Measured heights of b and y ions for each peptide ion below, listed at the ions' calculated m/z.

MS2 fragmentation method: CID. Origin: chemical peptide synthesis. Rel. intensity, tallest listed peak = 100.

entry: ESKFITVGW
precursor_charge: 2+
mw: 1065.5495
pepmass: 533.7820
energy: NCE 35
peaks:
  205.097: 55  # y1
  217.082: 3  # b2
  246.626: 1  # b4^2+
  262.119: 100  # y2
  345.177: 2  # b3
  361.187: 27  # y3
  425.745: 1  # y7^2+
  431.737: 9  # b8^2+
  462.235: 84  # y4
  469.261: 1  # y8^2+
  492.245: 3  # b4
  575.319: 5  # y5
  605.329: 22  # b5
  706.377: 7  # b6
  722.387: 7  # y6
  805.445: 26  # b7
  850.482: 6  # y7
  862.467: 41  # b8

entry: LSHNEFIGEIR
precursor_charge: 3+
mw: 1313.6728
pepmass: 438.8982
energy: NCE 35
peaks:
  288.203: 11  # y2
  291.138: 1  # b5^2+
  364.672: 26  # b6^2+
  367.713: 3  # y6^2+
  417.246: 8  # y3
  421.214: 48  # b7^2+
  449.725: 4  # b8^2+
  474.267: 100  # y4
  514.246: 3  # b9^2+
  581.268: 5  # b5
  587.351: 25  # y5
  601.302: 2  # y10^2+
  728.336: 38  # b6
  841.420: 3  # b7

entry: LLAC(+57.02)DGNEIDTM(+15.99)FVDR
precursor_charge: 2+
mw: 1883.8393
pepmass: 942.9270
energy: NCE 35
peaks:
  290.146: 7  # y2
  298.213: 2  # b3
  389.214: 8  # y3
  458.243: 3  # b4
  536.283: 28  # y4
  573.270: 11  # b5
  630.292: 5  # b6
  683.318: 16  # y5
  714.309: 1  # y12^2+
  744.334: 7  # b7
  784.366: 37  # y6
  794.324: 28  # y13^2+
  829.843: 68  # y14^2+
  873.377: 15  # b8
  886.385: 8  # y15^2+
  899.393: 100  # y7
  986.461: 17  # b9
  1012.477: 58  # y8
  1101.488: 18  # b10
  1141.519: 26  # y9
  1202.536: 4  # b11
  1255.562: 10  # y10
  1312.584: 34  # y11
  1349.571: 6  # b12
  1427.611: 18  # y12
  1496.640: 4  # b13
  1587.641: 7  # y13
  1595.708: 8  # b14
  1658.678: 5  # y14
  1710.735: 4  # b15

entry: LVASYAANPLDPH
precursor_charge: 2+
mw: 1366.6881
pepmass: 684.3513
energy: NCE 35
peaks:
  213.160: 3  # b2
  253.130: 57  # y2
  284.197: 1  # b3
  368.156: 70  # y3
  371.229: 5  # b4
  417.709: 2  # y8^2+
  534.292: 12  # b5
  542.757: 2  # y10^2+
  578.293: 100  # y5
  605.329: 25  # b6
  627.809: 5  # y12^2+
  676.366: 15  # b7
  692.336: 22  # y6
  763.373: 41  # y7
  790.409: 33  # b8
  834.410: 45  # y8
  887.462: 2  # b9
  997.474: 14  # y9
  1000.546: 97  # b10
  1084.506: 9  # y10
  1115.573: 94  # b11
  1155.543: 26  # y11
  1212.626: 2  # b12

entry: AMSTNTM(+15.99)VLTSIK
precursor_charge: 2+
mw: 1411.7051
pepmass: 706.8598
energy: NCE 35
peaks:
  203.085: 2  # b2
  260.197: 3  # y2
  290.117: 6  # b3
  347.229: 27  # y3
  391.165: 2  # b4
  404.236: 2  # y7^2+
  448.277: 58  # y4
  505.208: 5  # b5
  511.781: 7  # y9^2+
  561.361: 29  # y5
  562.305: 16  # y10^2+
  606.255: 100  # b6
  660.429: 18  # y6
  671.341: 9  # y12^2+
  753.291: 3  # b7
  807.464: 23  # y7
  852.359: 6  # b8
  908.512: 33  # y8
  965.443: 19  # b9
  1022.555: 36  # y9
  1066.491: 13  # b10
  1123.603: 24  # y10
  1153.523: 3  # b11
  1210.635: 50  # y11
  1266.607: 8  # b12

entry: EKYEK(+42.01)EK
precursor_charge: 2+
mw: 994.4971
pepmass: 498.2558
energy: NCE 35
peaks:
  147.113: 2  # y1
  258.145: 7  # b2
  276.155: 5  # y2
  369.687: 2  # y5^2+
  421.208: 8  # b3
  425.203: 5  # b6^2+
  433.735: 21  # y6^2+
  446.261: 31  # y3
  550.251: 5  # b4
  575.304: 22  # y4
  720.356: 2  # b5
  738.367: 100  # y5
  849.399: 8  # b6

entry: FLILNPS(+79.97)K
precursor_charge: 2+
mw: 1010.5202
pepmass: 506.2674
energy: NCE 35
peaks:
  147.113: 2  # y1
  261.160: 80  # b2
  314.111: 5  # y2
  374.244: 35  # b3
  376.191: 5  # y6^2+
  411.164: 20  # y3
  432.733: 4  # y7^2+
  487.328: 26  # b4
  525.207: 21  # y4
  601.371: 14  # b5
  638.291: 61  # y5
  698.424: 2  # b6
  751.375: 100  # y6
  864.459: 4  # y7
  865.422: 3  # b7